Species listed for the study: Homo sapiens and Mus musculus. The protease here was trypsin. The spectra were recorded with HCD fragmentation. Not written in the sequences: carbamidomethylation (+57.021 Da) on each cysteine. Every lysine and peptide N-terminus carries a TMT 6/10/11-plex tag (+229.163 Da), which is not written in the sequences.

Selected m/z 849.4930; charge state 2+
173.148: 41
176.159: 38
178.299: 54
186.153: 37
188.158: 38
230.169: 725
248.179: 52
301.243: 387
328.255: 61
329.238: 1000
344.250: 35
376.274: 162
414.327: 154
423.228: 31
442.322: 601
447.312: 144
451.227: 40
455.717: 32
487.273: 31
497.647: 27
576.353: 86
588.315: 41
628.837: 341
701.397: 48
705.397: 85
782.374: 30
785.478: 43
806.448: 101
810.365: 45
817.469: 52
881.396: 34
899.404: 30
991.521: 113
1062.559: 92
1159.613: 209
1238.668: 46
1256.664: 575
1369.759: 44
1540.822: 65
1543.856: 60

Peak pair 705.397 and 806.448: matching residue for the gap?
The gap equals 101.051 and corresponds to threonine (T), which has a residue mass of 101.048.

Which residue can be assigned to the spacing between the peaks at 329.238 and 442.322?
The residue mass of leucine or isoleucine (L/I) is 113.084, which matches the gap of 113.084.

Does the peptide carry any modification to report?
No modification to report.

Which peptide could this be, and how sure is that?
VIPPAGQTEEAK, confident

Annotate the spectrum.
y1	376.27
y2	447.31
y3	576.35
y4	705.40
y5	806.45
y7	991.52
y8	1062.56
y9	1159.61
y10	1256.66
y10^2+	628.84
y11	1369.76
b1	329.24
b2	442.32
a1	301.24
a2	414.33
internal-PPAGQ	451.23
whole tag	230.17

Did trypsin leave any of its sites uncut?
There are none.